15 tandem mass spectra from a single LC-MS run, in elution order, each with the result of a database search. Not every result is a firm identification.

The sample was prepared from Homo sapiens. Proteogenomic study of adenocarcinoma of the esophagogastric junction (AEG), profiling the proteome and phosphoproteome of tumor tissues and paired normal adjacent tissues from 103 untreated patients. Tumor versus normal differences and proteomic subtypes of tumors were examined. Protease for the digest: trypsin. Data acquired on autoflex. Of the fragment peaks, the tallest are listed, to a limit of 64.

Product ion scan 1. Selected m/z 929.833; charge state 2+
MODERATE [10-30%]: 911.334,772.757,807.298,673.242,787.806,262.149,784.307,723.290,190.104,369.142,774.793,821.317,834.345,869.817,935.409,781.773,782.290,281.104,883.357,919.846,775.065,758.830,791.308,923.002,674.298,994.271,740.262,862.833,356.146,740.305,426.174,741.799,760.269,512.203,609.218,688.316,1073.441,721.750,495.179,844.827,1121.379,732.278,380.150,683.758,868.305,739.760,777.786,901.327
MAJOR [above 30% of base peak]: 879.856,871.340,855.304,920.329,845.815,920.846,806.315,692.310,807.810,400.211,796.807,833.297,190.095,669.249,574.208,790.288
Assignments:
mz,ion
380.150,y3
495.179,y4
781.773,y14^2+
692.310,b7
574.208,b11^2+
739.760,b14^2+
790.288,b15^2+
807.298,y7-H2O
772.757,y14-H2O^2+
844.827,y16-H3PO4^2+
674.298,b7-H2O
935.409,b10-H3PO4
609.218,b12-NH3^2+
673.242,b13-H2O^2+
845.815,b16-H2O^2+
920.329,prec-H2O^2+
740.262,b14^2+ M+1
Suggested sequence: AHSTASHSS[+79.9663]SNSEDTEM with an M+1 precursor, doubtful; or AHSTASHS[+79.9663]SSNSEDTEM with an M+1 precursor, doubtful; or AHSTASHSSS[+79.9663]NSEDTEM with an M+1 precursor, doubtful; or AHSTASHSSSNS[+79.9663]EDTEM with an M+1 precursor, doubtful
Too few site-determining ions to place the modification firmly.

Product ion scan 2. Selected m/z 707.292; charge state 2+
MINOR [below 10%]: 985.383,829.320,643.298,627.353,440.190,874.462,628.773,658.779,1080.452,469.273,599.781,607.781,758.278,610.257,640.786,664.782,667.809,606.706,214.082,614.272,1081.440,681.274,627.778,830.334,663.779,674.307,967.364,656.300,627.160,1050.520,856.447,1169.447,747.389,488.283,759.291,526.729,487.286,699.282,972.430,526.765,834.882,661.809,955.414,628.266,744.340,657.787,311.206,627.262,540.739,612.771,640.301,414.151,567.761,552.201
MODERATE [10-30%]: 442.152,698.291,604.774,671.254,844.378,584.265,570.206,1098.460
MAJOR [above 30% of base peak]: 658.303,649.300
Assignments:
mz,ion
656.300,y6
844.378,y8
972.430,y9
663.779,y12^2+
442.152,b4
570.206,b5
671.254,b6
758.278,b7
829.320,b8
487.286,y5-H3PO4
874.462,y9-H3PO4
955.414,y9-NH3
552.201,b5-H2O
985.383,b10-H3PO4
1098.460,b11-H3PO4
414.151,a4
658.303,prec-H3PO4^2+
698.291,prec-H2O^2+
Suggested sequence: SC[+57.0215]GHQTSASS[+79.9663]LKA, tentative; or SC[+57.0215]GHQTSAS[+79.9663]SLKA, tentative
Too few site-determining ions to place the modification firmly.
Protein: Ras-related GTP-binding protein C (RRAGC, Q9HB90)

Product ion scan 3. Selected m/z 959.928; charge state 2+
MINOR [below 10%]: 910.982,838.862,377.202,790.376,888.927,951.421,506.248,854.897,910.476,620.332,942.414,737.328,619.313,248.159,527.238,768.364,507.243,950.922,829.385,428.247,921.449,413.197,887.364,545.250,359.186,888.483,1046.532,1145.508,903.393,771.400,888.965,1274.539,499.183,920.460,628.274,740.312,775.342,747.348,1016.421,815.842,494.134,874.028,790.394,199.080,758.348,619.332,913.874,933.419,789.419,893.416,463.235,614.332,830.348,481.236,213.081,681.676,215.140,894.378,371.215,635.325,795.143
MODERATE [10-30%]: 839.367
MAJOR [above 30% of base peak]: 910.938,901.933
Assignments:
mz,ion
248.159,y2
377.202,y3
506.248,y4
619.332,y5
887.364,y7
1016.421,y8
838.862,y14^2+
903.393,y15^2+
545.250,b5
775.342,b7
359.186,y3-H2O
1046.532,y9-H3PO4
628.274,y10-H2O^2+
830.348,y14-NH3^2+
894.378,y15-H2O^2+
413.197,b4-H2O
527.238,b5-H2O
215.140,a2
747.348,a7
910.938,prec-H3PO4^2+
950.922,prec-H2O^2+
951.421,prec-NH3^2+
839.367,y14^2+ M+1
Suggested sequence: LESTNTEKETS[+79.9663]LEETK, tentative; or LESTNTEKET[+79.9663]SLEETK, doubtful
Too few site-determining ions to place the modification firmly.
Protein: E3 ubiquitin-protein ligase HUWE1 (HUWE1, Q7Z6Z7)

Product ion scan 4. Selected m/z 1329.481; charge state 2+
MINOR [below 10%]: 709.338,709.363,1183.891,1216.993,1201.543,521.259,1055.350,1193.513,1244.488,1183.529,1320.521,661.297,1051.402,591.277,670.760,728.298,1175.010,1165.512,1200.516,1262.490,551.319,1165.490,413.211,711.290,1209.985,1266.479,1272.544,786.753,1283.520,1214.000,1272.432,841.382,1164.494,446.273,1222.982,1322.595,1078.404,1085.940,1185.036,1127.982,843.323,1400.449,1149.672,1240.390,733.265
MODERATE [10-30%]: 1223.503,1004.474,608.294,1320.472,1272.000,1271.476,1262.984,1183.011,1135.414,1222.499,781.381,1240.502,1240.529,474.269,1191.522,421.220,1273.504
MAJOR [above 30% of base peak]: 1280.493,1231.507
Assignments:
mz,ion
521.259,y5
608.294,y6
709.338,y7
1004.474,y10
661.297,y13^2+
1183.891,y21^2+
1055.350,b8
591.277,y6-NH3
1051.402,y20-H3PO4^2+
474.269,b4-H3PO4
728.298,b6-H3PO4
843.323,b7-H3PO4
1280.493,prec-H3PO4^2+
1320.472,prec-H2O^2+
Suggested sequence: KYS[+79.9663]ISS[+79.9663]DNS[+79.9663]DTTDSHATSTSASR, tentative; or KYSIS[+79.9663]S[+79.9663]DNS[+79.9663]DTTDSHATSTSASR, doubtful; or KYS[+79.9663]IS[+79.9663]SDNS[+79.9663]DTTDSHATSTSASR, doubtful
Too few site-determining ions to place the modification firmly.
Protein: E3 ubiquitin-protein ligase Jade-2 (JADE2, Q9NQC1)

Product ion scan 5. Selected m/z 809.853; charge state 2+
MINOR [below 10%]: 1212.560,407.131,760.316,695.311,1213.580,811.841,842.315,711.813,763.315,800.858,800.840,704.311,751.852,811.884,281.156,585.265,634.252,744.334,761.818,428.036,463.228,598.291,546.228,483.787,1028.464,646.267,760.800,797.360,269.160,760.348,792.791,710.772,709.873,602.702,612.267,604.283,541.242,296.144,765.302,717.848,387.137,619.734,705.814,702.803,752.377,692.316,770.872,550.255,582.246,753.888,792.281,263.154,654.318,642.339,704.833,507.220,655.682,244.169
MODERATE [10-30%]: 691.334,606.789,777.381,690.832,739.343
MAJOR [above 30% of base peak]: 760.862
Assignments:
mz,ion
269.160,y2
777.381,y8
1212.560,y13
606.789,y13^2+
690.832,y15^2+
407.131,b4
842.315,b9
463.228,b6-H3PO4
550.255,b7-H3PO4
744.334,b9-H3PO4
695.311,b16-H3PO4^2+
760.862,prec-H3PO4^2+
800.840,prec-H2O^2+
691.334,y15^2+ M+1
Suggested sequence: AS[+79.9663]PAPGSGHPEGPGAHL, fairly confident
Bonds covered: 4 of 16 | Protein: Mitochondrial import receptor subunit TOM70 (TOMM70, O94826) | Residues the ladder does not order: A1-S2, P3-A4, P5-H9, P10-A15, H16-L17

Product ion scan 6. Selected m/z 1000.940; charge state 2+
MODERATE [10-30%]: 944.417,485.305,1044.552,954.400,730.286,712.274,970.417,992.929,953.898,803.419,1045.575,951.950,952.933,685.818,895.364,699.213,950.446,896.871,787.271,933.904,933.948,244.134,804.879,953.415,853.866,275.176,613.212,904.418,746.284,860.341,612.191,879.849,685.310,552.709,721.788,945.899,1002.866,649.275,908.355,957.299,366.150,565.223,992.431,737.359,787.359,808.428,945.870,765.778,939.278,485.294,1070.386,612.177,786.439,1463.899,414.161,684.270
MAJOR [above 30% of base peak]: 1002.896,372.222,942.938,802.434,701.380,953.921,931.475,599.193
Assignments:
mz,ion
275.176,y2
372.222,y3
485.305,y4
701.380,y6
802.434,y7
931.475,y8
1044.552,y9
879.849,y15^2+
612.191,b5
699.213,b6
957.299,b8
1070.386,b9
787.359,y14-H3PO4^2+
730.286,b7-H3PO4
939.278,b8-H2O
951.950,prec-H3PO4^2+
992.431,prec-NH3^2+
992.929,prec-NH3^2+ M+1
Suggested sequence: IESS[+79.9663]DSEEIETSELPQK, leaning; or IESSDS[+79.9663]EEIETSELPQK, doubtful; or IES[+79.9663]SDSEEIETSELPQK, doubtful
Too few site-determining ions to place the modification firmly.
Protein: Helicase-like transcription factor (HLTF, Q14527)

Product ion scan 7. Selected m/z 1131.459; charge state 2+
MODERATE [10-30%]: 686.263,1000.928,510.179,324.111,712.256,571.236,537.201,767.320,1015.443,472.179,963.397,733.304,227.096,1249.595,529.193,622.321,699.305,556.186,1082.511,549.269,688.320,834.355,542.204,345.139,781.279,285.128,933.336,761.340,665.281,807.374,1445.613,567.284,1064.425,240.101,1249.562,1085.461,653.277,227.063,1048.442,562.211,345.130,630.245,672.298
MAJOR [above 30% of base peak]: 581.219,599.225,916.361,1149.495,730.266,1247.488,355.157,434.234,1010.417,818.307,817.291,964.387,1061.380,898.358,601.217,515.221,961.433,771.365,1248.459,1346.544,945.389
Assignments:
mz,ion
434.234,y4
549.269,y5
1061.380,y9
1247.488,y11
1346.544,y12
1445.613,y13
599.225,b6
730.266,b7
817.291,b8
916.361,b9
1015.443,b10
733.304,y7-H3PO4
834.355,y8-H3PO4
963.397,y9-H3PO4
1149.495,y11-H3PO4
1000.928,y19-NH3^2+
227.063,b2-H2O
510.179,b5-H2O
581.219,b6-H2O
712.256,b7-H2O
898.358,b9-H2O
571.236,a6
Suggested sequence: EDPEGAMSVVSVETS[+79.9663]DDGTTR, fairly confident; or EDPEGAMSVVSVET[+79.9663]SDDGTTR, doubtful
Too few site-determining ions to place the modification firmly.
Bonds covered: 8 of 20 | Protein: Catenin delta-1 (CTNND1, O60716) | Residues the ladder does not order: E1-A6, S11-V12, E13-D16, G18-R21

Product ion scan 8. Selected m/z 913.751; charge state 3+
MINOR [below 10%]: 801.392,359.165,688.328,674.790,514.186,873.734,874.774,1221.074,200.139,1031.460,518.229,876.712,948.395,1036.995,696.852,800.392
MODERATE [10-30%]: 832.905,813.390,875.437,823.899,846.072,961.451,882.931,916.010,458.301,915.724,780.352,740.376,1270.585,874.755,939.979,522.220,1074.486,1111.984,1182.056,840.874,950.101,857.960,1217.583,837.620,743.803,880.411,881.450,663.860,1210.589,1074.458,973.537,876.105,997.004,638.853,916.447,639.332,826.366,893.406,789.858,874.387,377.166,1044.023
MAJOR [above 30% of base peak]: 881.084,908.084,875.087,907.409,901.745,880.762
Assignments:
mz,ion
458.301,y4
875.437,y7
377.166,b4
823.899,y14-H3PO4^2+
522.220,b5-H2O
880.762,prec-H3PO4^3+
907.409,prec-H2O^3+
Suggested sequence: TTSSYQNLVWSDHSQELHS[+79.9663]PTLK with an M+1 precursor, doubtful

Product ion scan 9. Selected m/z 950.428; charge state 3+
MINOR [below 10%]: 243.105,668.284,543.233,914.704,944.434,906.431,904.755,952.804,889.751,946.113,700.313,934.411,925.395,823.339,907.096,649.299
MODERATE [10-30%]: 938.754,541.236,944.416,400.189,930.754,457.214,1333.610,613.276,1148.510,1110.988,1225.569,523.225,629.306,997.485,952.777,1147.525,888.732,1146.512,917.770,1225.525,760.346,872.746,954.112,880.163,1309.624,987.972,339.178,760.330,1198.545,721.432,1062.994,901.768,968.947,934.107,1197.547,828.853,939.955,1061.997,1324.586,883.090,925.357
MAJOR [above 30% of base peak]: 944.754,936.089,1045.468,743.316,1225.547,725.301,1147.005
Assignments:
mz,ion
1045.468,y18^2+
1110.988,y19^2+
1146.512,y20^2+
1225.547,y22^2+
400.189,b4
457.214,b5
629.306,b7
760.346,b8
1061.997,y19-H3PO4^2+
541.236,b6-NH3
743.316,b8-NH3
917.770,prec-H3PO4^3+
944.434,prec-H2O^3+
944.754,prec-NH3^3+
1147.005,y20^2+ M+1
Suggested sequence: GQ[+0.9840]GRGTAMPGEEVLESS[+79.9663]QEALHVTER, doubtful

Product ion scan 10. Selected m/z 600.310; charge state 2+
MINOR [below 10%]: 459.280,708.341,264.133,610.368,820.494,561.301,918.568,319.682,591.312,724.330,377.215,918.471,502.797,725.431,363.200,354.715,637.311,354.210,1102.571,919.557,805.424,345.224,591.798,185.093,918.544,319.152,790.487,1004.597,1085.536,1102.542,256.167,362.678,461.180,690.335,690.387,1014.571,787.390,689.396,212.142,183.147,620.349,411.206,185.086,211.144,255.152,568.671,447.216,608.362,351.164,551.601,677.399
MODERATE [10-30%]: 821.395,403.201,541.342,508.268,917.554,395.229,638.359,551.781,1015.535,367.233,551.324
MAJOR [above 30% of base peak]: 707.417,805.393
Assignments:
mz,ion
345.224,y3
541.342,y5
708.341,y6
805.393,y7
403.201,y7^2+
918.471,y8
1015.535,y9
508.268,y9^2+
1102.571,y10
551.781,y10^2+
185.093,b2
395.229,b4
610.368,y6-H3PO4
690.335,y6-H2O
707.417,y7-H3PO4
787.390,y7-H2O
354.210,y7-H3PO4^2+
820.494,y8-H3PO4
917.554,y9-H3PO4
459.280,y9-H3PO4^2+
1004.597,y10-H3PO4
1085.536,y10-NH3
502.797,y10-H3PO4^2+
264.133,b3-H2O
377.215,b4-H2O
561.301,b6-H3PO4
367.233,a4
551.324,prec-H3PO4^2+
591.312,prec-H2O^2+
591.798,prec-NH3^2+
183.147,int. PI-CO
211.144,int. PI
461.180,int. PS[+79.9663]PV
Suggested sequence: PSPIPS[+79.9663]PVLGR, confident
Bonds covered: 7 of 10 | Protein: EH domain-binding protein 1 (EHBP1, Q8NDI1) | Residues the ladder does not order: P7-V8, L9-R11

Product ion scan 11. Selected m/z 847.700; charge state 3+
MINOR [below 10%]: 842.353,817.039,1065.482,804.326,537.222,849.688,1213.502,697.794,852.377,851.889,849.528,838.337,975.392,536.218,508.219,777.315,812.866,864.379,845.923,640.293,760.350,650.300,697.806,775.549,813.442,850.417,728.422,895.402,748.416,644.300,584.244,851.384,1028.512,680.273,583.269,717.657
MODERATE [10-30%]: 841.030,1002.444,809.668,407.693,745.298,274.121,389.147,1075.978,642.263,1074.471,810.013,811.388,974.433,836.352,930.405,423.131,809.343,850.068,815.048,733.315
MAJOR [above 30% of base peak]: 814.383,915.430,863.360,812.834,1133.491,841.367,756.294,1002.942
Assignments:
mz,ion
1002.444,y17^2+
1075.978,y18^2+
717.657,y18^3+
1133.491,y19^2+
1213.502,y20^2+
809.343,y20^3+
274.121,b2
389.147,b3
536.218,b4
814.383,prec-H3PO4^3+
841.030,prec-H2O^3+
841.367,prec-NH3^3+
423.131,int. C[+57.0215]DF
537.222,b4 M+1
1002.942,y17^2+ M+1
Suggested sequence: LC[+57.0215]DFGFARAMS[+79.9663]TNT[+79.9663]M[+15.9949]VLTSIK with an M+2 precursor, doubtful; or LC[+57.0215]DFGFARAMS[+79.9663]TNTM[+15.9949]VLTS[+79.9663]IK with an M+2 precursor, doubtful; or LC[+57.0215]DFGFARAMS[+79.9663]T[+79.9663]NTM[+15.9949]VLTSIK with an M+2 precursor, doubtful; or LC[+57.0215]DFGFARAMS[+79.9663]TNTM[+15.9949]VLT[+79.9663]SIK with an M+2 precursor, doubtful
Too few site-determining ions to place the modification firmly.

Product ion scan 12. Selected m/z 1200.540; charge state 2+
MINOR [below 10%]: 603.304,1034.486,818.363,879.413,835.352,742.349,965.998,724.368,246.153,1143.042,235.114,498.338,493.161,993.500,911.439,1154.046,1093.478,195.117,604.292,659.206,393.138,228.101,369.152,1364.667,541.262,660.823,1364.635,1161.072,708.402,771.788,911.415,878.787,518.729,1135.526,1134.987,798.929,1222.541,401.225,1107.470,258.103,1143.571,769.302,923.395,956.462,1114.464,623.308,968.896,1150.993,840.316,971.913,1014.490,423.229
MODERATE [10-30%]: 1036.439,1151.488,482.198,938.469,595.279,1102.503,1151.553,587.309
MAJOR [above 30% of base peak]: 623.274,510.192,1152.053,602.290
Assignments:
mz,ion
246.153,y2
602.290,y6
769.302,y7
840.316,y8
1036.439,y10
1135.526,y11
1014.490,y19^2+
510.192,b4
623.274,b5
835.352,b7
1364.635,b12
742.349,y8-H3PO4
938.469,y10-H3PO4
1134.987,y21-NH3^2+
493.161,b4-NH3
482.198,a4
595.279,a5
1151.553,prec-H3PO4^2+
Suggested sequence: NEEHIPDSPFVVPVAS[+79.9663]PSGDAR, fairly confident
Bonds covered: 10 of 21 | Protein: Filamin-A (FLNA, P21333) | Residues the ladder does not order: N1-E3, P6-D7, S8-V11, P13-V14, P17-D20, A21-R22

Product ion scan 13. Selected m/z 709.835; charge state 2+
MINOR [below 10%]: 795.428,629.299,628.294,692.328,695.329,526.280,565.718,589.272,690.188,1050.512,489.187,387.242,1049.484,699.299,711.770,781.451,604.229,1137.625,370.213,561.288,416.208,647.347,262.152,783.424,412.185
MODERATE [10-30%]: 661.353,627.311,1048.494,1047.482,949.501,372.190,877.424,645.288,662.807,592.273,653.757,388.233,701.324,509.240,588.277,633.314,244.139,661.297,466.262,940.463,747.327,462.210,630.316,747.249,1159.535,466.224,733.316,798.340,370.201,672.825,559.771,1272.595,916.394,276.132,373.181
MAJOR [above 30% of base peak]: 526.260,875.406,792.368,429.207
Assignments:
mz,ion
372.190,y3
429.207,y4
526.260,y5
627.311,y6
588.277,b5
792.368,b7
1047.482,b10
1272.595,b12
412.185,y4-NH3
509.240,y5-NH3
795.428,b8-H3PO4
875.406,b8-H2O
949.501,b10-H3PO4
701.324,prec-NH3^2+
1048.494,b10 M+1
Suggested sequence: IPS[+79.9663]PIGFTPGPQQ, confident
Bonds covered: 6 of 12 | Protein: Eukaryotic translation initiation factor 4E transporter (EIF4ENIF1, Q9NRA8) | Residues the ladder does not order: I1-I5, G6-F7, P11-Q12

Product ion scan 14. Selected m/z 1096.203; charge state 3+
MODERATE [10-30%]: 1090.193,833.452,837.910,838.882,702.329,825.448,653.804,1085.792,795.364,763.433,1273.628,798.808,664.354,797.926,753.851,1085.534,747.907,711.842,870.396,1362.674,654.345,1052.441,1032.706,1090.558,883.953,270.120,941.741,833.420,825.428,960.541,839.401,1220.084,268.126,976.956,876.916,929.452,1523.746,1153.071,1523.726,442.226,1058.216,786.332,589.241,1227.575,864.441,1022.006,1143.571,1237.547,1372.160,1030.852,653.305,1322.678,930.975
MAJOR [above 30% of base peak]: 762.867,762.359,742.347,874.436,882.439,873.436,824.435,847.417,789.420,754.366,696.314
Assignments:
mz,ion
270.120,y2
742.347,y6
870.396,y7
1523.726,y13
762.359,y13^2+
876.916,y16^2+
589.241,b5
882.439,b17^2+
930.975,b18^2+
753.851,y13-NH3^2+
839.401,y15-H2O^2+
702.329,b13-H2O^2+
797.926,b16-H3PO4^2+
837.910,b16-H2O^2+
833.452,b17-H3PO4^2+
873.436,b17-H2O^2+
1022.006,b20-H2O^2+
1143.571,b22-NH3^2+
1362.674,b26-NH3^2+
1090.193,prec-H2O^3+
Suggested sequence: S[+79.9663]PPVQPHTPVTISLGTAPSLQNNQPVEFNH, leaning

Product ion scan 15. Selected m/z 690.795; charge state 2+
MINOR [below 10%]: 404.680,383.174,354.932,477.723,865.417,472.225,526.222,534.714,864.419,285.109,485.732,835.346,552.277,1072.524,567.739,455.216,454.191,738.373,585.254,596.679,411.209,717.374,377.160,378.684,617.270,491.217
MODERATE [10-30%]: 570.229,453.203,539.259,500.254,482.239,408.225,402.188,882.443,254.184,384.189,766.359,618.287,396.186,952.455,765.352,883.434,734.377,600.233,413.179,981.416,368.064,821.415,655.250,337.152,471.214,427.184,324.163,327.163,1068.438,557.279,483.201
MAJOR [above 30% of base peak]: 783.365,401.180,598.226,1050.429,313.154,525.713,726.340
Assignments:
mz,ion
313.154,y2
726.340,y6
783.365,y7
882.443,y8
598.226,b5
655.250,b6
981.416,b9
1068.438,b10
765.352,y7-H2O
864.419,y8-H2O
865.417,y8-NH3
368.064,b3-H2O
401.180,b4-H3PO4
500.254,b5-H3PO4
557.279,b6-H3PO4
835.346,b8-H2O
883.434,b9-H3PO4
1050.429,b10-H2O
327.163,int. PTQ
384.189,int. GPTQ
Suggested sequence: MSS[+79.9663]LVGPTQSFF, tentative; or MS[+79.9663]SLVGPTQSFF, tentative
Too few site-determining ions to place the modification firmly.
Protein: B-lymphocyte antigen CD20 (MS4A1, P11836)